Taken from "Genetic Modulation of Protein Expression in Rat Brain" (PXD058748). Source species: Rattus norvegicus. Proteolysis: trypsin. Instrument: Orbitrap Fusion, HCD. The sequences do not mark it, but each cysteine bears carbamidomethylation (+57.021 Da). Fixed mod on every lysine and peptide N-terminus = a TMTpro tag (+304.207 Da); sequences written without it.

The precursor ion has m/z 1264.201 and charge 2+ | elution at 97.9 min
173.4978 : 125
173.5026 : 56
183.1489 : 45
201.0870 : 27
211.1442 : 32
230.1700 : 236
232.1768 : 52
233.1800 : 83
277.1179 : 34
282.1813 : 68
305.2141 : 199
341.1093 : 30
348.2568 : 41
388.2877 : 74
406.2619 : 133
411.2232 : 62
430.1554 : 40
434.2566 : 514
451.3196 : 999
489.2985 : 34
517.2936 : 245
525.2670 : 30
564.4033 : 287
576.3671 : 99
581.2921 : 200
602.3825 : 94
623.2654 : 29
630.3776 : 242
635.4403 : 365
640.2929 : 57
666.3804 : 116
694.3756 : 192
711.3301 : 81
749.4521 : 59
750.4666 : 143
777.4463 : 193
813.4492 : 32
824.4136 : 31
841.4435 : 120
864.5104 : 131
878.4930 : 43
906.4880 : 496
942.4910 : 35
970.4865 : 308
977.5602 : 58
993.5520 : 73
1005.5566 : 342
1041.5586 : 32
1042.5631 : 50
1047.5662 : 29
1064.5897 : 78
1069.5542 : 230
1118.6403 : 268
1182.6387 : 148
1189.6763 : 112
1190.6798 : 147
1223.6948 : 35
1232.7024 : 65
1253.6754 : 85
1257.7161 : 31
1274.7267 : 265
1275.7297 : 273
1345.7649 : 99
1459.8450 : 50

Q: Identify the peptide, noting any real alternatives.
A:
1. EM[+15.9949]IFEVLAPLAENDAIK (confidence 99%)

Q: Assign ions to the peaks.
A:
* 451.3196 = y1
* 434.2566 = b1
* 906.4880 = b5-CH4SO
* 635.4403 = y3
* 1005.5566 = b6-CH4SO
* 970.4865 = b5
* 564.4033 = y2
* 1275.7297 = y9 isotope
* 1118.6403 = b7-CH4SO
* 1274.7267 = y9
* 517.2936 = b2-CH4SO
* 630.3776 = b3-CH4SO
* 1069.5542 = b6
* 581.2921 = b2
* 305.2141 = cleaved tag
* 777.4463 = b4-CH4SO
* 694.3756 = b3
* 1182.6387 = b7
* 1190.6798 = b8-CH4SO isotope
* 750.4666 = y4
* 406.2619 = a1
* 864.5104 = y5
* 841.4435 = b4
* 666.3804 = a3
* 1189.6763 = b8-CH4SO
* 1345.7649 = y10
* 1253.6754 = b8
* 1064.5897 = y7
* 993.5520 = y6
* 282.1813 = internal LAP
* 411.2232 = internal PLAE
* 640.2929 = internal PLAEND
* 183.1489 = internal PL-CO
* 430.1554 = internal AEND
* 942.4910 = a5
* 277.1179 = internal FE
* 211.1442 = internal PL
* 813.4492 = a4
* 1041.5586 = a6
* 525.2670 = internal PLAEN
* 201.0870 = internal AE

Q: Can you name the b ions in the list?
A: b1, b2, b3, b4, b5, b6, b7 and b8.

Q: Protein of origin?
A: Rap1 GTPase-GDP dissociation stimulator 1 (Rap1gds1, A0A0G2K1D2), residues 242 to 258.

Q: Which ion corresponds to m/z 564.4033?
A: The annotation at m/z 564.4033 is y2, which stands for the last 2 residues (IK), charge 1+.